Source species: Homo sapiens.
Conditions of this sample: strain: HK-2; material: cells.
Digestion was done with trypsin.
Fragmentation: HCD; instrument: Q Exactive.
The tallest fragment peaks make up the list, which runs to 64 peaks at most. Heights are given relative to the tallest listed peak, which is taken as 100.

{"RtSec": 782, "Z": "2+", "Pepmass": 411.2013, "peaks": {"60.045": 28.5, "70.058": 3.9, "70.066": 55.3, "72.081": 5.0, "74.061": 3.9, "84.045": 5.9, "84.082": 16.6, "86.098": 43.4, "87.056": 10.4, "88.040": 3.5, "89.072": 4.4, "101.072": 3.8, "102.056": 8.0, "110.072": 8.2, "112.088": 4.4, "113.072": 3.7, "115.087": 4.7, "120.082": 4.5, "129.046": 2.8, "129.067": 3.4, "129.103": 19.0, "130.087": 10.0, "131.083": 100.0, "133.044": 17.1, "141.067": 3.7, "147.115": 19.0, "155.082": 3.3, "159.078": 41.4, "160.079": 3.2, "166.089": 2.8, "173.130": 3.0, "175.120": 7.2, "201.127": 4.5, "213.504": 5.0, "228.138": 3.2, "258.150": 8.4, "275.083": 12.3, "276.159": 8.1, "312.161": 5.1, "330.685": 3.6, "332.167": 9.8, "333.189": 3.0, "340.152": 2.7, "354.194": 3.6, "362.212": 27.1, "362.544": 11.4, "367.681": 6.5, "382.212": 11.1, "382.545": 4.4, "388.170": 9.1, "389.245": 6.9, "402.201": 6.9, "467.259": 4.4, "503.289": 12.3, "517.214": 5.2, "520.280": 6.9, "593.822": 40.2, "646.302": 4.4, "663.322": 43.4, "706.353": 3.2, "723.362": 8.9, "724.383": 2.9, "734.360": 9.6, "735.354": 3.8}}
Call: SAC[Carbamidomethyl]NLEK
Probability: 99%
Other contenders: nothing close
Modifications: carbamidomethylation on C3
Formula: C32H56N10O13S
Precursor mass error: +16.0 ppm
Explained intensity: 61%
Organism: Homo sapiens
Cleavage: one end was not made by the enzyme
Order not shown by the fragments: none
Explained peaks: a(1) (60.045), imm(E-H2O) (84.045), imm(K-NH3) (84.082), imm(L/I) (86.098), imm(N) (87.056), imm(E) (102.056), y(1)-H2O (129.103), y(1)-NH3 (130.087), a(2) (131.083), imm(C(cam)) (133.044), b(2)-H2O (141.067), y(1) (147.115), b(2) (159.078), b(2)+i (160.079), int. NL (228.138), y(2)-H2O (258.150), int. C[Carbamidomethyl]N (275.083), y(2) (276.159), y(5)^2 (332.167), y(6)^2 (367.681), int. C[Carbamidomethyl]NL (388.170), y(3) (389.245), y(4) (503.289), int. C[Carbamidomethyl]NLE (517.214), y(5) (663.322), y(6) (734.360)